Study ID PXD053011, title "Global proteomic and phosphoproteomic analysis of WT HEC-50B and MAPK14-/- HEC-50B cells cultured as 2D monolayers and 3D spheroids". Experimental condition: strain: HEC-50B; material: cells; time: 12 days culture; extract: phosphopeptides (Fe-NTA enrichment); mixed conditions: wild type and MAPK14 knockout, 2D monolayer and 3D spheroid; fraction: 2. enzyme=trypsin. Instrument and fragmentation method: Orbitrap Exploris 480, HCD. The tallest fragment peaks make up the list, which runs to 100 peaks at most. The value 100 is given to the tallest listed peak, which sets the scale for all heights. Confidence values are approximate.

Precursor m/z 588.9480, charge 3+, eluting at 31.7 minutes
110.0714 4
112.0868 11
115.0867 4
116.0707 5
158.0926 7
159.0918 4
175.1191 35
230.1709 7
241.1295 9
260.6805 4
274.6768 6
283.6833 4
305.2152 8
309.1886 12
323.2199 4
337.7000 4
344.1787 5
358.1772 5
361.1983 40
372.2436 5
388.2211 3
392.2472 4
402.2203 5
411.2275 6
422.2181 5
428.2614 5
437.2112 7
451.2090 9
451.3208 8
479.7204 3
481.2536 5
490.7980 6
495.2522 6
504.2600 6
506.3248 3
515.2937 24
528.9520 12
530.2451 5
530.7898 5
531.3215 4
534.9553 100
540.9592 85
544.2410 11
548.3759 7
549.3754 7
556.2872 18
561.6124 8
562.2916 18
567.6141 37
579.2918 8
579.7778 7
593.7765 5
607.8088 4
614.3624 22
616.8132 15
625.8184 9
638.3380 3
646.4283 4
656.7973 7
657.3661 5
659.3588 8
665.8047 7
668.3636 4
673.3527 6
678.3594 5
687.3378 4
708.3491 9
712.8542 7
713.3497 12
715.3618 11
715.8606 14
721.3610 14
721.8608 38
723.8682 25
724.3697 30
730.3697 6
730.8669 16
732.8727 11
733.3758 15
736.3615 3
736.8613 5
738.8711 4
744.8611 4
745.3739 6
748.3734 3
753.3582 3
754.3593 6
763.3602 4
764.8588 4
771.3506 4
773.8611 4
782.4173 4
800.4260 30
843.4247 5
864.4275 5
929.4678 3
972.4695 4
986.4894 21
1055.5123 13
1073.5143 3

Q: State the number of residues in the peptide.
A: Residue count: 13.

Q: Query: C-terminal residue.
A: Arginine, written R.

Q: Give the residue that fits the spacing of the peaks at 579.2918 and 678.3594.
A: The gap is 99.0676, which matches valine (V), residue mass 99.0684.

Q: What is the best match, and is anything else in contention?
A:
  [+304.2071]-SRS[+79.9663]GEGEVSGLM[+15.9949]R: 99%

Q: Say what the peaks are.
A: 175.1191: y1, 579.2918: y5, 678.3594: y6, 864.4275: y8, 392.2472: b1, 274.6768: b2(2+), 358.1772: b3(2+), 451.2090: b5(2+), 479.7204: b6(2+), 544.2410: b7(2+), 593.7765: b8(2+), 665.8047: b10(2+), 158.0926: y1-NH3, 428.2614: y4-CH4SO, 515.2937: y5-CH4SO, 614.3624: y6-CH4SO, 800.4260: y8-CH4SO, 929.4678: y9-CH4SO, 986.4894: y10-CH4SO, 531.3215: b2-NH3, 309.1886: b3-H3PO4(2+), 754.3593: b4-H2O, 337.7000: b4-H3PO4(2+), 402.2203: b5-H3PO4(2+), 495.2522: b7-H3PO4(2+), 616.8132: b10-H3PO4(2+), 656.7973: b10-H2O(2+), 673.3527: b11-H3PO4(2+), 556.2872: parent-H3PO4(3+), 567.6141: parent-CH4SO(3+), 112.0868: immonium R-NH3, 305.2152: intact tag